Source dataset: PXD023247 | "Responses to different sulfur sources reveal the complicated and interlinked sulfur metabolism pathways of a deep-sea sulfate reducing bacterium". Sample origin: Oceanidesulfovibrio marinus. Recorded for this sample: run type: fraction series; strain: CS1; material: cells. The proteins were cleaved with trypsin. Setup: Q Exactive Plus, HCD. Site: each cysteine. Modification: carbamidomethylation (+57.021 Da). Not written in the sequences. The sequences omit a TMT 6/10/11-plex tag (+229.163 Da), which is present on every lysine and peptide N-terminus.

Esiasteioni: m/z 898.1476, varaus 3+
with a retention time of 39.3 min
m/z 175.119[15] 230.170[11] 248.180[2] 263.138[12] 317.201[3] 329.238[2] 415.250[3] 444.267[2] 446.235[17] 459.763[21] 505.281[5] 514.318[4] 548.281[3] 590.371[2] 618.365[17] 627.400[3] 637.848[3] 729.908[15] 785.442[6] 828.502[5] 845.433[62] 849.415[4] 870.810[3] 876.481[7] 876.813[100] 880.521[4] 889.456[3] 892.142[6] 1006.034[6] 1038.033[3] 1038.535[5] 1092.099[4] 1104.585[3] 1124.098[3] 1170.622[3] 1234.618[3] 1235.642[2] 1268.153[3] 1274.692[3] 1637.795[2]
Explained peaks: 175.119: y(1), 446.235: y(4), 459.763: y(6)^2, 1104.585: y(8), 1274.692: y(10), 637.848: y(10)^2, 729.908: y(12)^2, 1038.033: y(18)^2, 317.201: b(1), 505.281: b(3), 618.365: b(4), 828.502: b(6), 1234.618: b(10), 1124.098: b(18)^2, 1006.034: y(18)-CH4SO^2, 1170.622: b(10)-CH4SO, 590.371: a(4), 876.813: prec-CH4SO^3, 892.142: prec-H2O^3, 230.170: whole tag, 1038.535: y(18)^2 isotope
Putative peptide: STSLPIGM[Oxidation]SDALGIADKDAAER [0.90]
PTMs: oxidation on M8 | Chemical formula: C108[13C]8H196N28[15N]2O40S | Monoisotopic mass: 2691.4155 Da | Mass error: +2.0 ppm | Bond coverage: 10 of 21 | Source protein: glutamate synthase (NADPH) (DQK91_01380, A0A6P1ZLD3) | Species: Oceanidesulfovibrio marinus